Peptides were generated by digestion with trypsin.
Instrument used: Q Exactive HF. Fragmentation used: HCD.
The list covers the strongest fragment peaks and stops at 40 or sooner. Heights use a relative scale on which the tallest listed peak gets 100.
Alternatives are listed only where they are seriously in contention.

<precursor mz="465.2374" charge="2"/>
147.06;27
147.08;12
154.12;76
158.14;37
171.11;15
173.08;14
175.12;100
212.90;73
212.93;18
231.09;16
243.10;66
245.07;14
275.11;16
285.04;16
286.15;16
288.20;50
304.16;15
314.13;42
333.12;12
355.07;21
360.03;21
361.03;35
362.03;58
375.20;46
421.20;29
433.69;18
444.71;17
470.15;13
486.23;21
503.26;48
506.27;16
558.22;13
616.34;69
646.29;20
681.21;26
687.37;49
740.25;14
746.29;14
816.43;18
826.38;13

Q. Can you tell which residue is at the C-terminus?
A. Arginine (R).

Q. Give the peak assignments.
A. 175.12 y1, 616.34 y5, 243.10 b2, 687.37 y6, 503.26 y4, 375.20 y3, 314.13 b3, 486.23 y4-NH3, 816.43 y7, 286.15 y2-H2O, 304.16 y2

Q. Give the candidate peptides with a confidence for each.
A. [+42.0106]-AEALQAER
How sure: firm

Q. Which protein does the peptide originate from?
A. cyclin-dependent kinase (CHLRE_17g723300v5, A0A2K3CQG0), residues 2 to 9; number of other genes with the same peptide: 1.

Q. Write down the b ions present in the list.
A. b2 and b3.

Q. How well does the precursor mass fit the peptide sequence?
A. The calculated m/z comes out at 465.2380, for an error of -1.2 ppm.